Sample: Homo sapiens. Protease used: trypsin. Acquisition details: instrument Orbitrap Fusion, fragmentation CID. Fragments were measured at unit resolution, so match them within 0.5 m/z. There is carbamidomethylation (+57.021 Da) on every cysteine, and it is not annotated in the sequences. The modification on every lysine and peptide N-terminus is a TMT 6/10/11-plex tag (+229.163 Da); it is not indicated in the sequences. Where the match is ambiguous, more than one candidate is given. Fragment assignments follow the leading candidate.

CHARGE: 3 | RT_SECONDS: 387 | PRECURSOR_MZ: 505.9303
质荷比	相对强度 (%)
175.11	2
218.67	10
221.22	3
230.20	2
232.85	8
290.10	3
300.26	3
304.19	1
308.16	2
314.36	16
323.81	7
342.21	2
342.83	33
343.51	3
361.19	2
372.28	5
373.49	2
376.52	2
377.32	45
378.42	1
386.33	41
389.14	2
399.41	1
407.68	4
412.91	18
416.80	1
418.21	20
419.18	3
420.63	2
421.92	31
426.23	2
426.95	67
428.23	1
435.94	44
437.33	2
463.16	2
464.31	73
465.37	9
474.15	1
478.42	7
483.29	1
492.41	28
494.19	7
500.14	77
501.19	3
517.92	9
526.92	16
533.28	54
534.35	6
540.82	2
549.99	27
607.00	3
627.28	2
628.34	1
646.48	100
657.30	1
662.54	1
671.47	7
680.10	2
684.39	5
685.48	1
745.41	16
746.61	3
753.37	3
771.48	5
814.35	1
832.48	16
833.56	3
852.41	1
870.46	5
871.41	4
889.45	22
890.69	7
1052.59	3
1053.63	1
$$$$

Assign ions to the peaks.
175.11 y1 | 418.21 y3 | 533.28 y4 | 646.48 y5 | 323.81 y5^2 | 745.41 y6 | 832.48 y7 | 889.45 y8 | 1052.59 y9 | 526.92 y9^2 | 464.31 b2 | 232.85 b2^2 | 627.28 b3 | 314.36 b3^2 | 684.39 b4 | 342.83 b4^2 | 771.48 b5 | 386.33 b5^2 | 870.46 b6 | 435.94 b6^2 | 492.41 b7^2 | 549.99 b8^2 | 607.00 b9^2 | 671.47 b10^2 | 517.92 y9-18^2 | 753.37 b5-18 | 377.32 b5-18^2 | 426.95 b6-18^2 | 540.82 b8-18^2 | 500.14 precursor-18^3 | 419.18 y3 isotope | 465.37 b2 isotope | 534.35 y4 isotope | 685.48 b4 isotope | 833.56 y7 isotope | 1053.63 y9 isotope

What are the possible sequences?
PHYGSVLDNER
How sure: 99%

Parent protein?
Ras GTPase-activating-like protein IQGAP1 (IQGAP1, P46940), residues 15 to 25.